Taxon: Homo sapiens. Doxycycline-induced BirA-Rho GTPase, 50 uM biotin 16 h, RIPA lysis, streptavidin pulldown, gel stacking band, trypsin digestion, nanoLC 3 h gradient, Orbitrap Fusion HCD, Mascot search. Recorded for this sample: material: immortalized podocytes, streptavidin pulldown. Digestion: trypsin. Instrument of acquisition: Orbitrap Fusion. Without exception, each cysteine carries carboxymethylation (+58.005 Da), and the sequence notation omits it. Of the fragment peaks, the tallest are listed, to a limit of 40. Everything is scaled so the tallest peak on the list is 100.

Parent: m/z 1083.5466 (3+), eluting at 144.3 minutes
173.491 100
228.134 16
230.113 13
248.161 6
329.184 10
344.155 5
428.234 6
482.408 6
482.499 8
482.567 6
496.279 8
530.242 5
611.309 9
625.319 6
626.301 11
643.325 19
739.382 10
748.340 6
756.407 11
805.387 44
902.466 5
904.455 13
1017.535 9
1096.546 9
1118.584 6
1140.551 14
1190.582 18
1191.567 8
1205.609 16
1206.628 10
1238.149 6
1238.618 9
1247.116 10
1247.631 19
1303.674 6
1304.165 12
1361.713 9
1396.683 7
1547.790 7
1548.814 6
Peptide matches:
1) INTQWLLTSGTTEANAWK(fo)STLVGHDTFTK [moderate]
2) INTQWLLTSGTTEANAWKS(fo)TLVGHDTFTK [very low]
Localization is not certain.
Protein: Streptavidin (P22629)
Marked peaks (first sequence):
228.134	b2
230.113	internal TQ
248.161	y2
329.184	b3
344.155	internal NTQ
428.234	internal QWL
496.279	y4
530.242	internal NTQW
611.309	y5
625.319	b5-H2O
626.301	b5-NH3
643.325	b5
739.382	b6-NH3
756.407	b6
805.387	y7
902.466	y16++
904.455	y8
1017.535	y9
1096.546	y20++
1118.584	y10
1190.582	y22++
1205.609	y11
1238.618	y23-NH3++
1247.116	y23++
1303.674	y24++
1304.165	y24++ isotope
1361.713	y12
1396.683	y25++
1547.790	y13